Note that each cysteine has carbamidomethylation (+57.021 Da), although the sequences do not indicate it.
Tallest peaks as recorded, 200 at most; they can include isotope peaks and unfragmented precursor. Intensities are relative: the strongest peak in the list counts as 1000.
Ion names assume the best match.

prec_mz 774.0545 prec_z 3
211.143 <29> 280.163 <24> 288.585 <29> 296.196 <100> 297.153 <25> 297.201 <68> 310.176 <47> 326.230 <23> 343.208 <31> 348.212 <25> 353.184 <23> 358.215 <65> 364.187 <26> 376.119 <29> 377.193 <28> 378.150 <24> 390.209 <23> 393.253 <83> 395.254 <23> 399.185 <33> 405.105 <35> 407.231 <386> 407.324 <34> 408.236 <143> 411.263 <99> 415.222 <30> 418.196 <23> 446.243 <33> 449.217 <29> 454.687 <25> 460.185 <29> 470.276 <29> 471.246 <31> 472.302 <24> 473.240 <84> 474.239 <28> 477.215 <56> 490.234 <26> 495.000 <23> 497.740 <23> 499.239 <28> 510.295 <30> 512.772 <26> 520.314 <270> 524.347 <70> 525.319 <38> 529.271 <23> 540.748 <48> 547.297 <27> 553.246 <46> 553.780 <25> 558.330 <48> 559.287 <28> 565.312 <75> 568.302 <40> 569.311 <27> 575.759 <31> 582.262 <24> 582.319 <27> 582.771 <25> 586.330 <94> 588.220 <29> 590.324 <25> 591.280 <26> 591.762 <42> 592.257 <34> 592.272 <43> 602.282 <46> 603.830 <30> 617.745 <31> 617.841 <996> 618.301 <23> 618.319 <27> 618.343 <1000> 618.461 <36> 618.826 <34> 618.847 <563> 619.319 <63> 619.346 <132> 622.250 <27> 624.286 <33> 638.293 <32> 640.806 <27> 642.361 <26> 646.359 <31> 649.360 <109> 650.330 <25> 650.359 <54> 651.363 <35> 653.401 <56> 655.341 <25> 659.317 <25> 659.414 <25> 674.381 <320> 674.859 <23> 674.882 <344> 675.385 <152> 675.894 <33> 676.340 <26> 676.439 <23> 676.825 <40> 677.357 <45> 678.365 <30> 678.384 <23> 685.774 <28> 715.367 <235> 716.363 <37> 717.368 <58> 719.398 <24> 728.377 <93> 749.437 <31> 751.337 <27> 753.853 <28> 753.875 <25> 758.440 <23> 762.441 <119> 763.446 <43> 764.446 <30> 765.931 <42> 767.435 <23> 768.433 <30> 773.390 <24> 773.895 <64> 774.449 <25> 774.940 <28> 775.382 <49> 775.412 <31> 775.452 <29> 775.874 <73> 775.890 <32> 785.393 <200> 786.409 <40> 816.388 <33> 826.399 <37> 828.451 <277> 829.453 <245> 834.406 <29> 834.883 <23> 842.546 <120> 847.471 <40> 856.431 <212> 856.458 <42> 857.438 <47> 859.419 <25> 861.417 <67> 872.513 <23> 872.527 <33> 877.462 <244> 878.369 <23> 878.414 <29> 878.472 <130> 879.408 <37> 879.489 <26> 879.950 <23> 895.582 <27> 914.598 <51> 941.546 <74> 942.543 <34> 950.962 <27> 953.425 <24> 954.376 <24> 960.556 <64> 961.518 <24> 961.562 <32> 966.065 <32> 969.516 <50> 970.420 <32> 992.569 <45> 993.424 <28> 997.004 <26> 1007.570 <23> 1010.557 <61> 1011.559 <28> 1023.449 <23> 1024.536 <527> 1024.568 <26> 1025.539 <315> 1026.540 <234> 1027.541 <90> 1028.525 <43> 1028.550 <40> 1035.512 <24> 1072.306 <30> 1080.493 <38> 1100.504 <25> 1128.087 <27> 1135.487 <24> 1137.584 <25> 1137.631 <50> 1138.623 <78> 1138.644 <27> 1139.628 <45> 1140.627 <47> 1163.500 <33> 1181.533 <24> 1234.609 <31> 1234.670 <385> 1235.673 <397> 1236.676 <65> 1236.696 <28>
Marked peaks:
- 565.312: y5
- 728.377: y6
- 785.393: y7
- 856.431: y8
- 969.516: y9
- 676.340: b6
- 878.414: b8
- 1080.493: b10
- 1181.533: b11
- 857.438: y8 13C
Peptide matches:
- LAACFLDSMATLGLAGYGYGLR (45%)
- LAACFLDSMATLGIAGYGYGLR (45%)

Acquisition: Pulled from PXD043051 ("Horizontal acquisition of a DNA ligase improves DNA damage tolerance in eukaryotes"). The material is from Adineta vaga. Digested with trypsin. The measurements were made on timsTOF Pro.